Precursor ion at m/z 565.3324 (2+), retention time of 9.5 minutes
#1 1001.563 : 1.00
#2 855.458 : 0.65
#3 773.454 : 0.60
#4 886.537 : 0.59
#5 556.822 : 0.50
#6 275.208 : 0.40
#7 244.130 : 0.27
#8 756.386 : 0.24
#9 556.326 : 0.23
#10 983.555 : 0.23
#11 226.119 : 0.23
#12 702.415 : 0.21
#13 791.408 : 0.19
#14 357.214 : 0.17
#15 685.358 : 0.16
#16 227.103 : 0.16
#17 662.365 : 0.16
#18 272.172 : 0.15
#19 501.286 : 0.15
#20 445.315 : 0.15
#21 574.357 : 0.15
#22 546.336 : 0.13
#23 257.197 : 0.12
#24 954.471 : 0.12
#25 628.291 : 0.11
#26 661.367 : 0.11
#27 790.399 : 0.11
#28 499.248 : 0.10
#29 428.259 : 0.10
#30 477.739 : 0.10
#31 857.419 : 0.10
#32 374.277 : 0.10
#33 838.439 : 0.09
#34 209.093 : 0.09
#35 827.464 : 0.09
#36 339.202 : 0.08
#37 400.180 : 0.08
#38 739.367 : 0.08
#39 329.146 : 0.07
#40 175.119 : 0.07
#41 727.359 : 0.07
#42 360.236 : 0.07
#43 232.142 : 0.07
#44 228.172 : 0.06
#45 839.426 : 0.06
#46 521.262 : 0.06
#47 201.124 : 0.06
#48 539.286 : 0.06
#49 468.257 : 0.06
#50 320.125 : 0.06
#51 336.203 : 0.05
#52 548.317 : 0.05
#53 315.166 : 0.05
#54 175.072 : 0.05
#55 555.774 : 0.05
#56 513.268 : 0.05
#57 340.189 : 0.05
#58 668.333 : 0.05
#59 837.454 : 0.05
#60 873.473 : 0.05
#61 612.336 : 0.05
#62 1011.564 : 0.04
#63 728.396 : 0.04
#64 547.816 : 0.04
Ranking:
* KDIAQEAVKK [99%]
Modifications: none
Elemental formula: C49H88N14O16
Monoisotopic mass: 1128.6503 Da
Explained intensity: 73%
Bonds covered: 9 of 9
Neutral mass: 1128.650 Da
Fragment matches:
* 226.119 = b2-H2O
* 227.103 = b2-NH3
* 228.172 = internal VK
* 244.130 = b2
* 257.197 = y2-H2O
* 275.208 = y2
* 329.146 = internal AQE
* 339.202 = b3-H2O
* 340.189 = b3-NH3
* 357.214 = b3
* 374.277 = y3
* 400.180 = internal AQEA
* 445.315 = y4
* 501.286 = y9^2+
* 539.286 = b5-NH3
* 556.326 = precursor-H2O^2+
* 556.822 = precursor-NH3^2+
* 574.357 = y5
* 668.333 = b6-NH3
* 685.358 = b6
* 702.415 = y6
* 728.396 = a7
* 739.367 = b7-NH3
* 756.386 = b7
* 773.454 = y7
* 827.464 = a8
* 837.454 = b8-H2O
* 838.439 = b8-NH3
* 855.458 = b8
* 886.537 = y8
* 983.555 = b9
* 1001.563 = y9

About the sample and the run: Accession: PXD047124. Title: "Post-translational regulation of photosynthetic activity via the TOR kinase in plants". Sample species: Nicotiana benthamiana. Recorded for this sample: material: leaf; treatment: vehicle (DMSO). Cleaved with trypsin. Acquired on Q Exactive with HCD.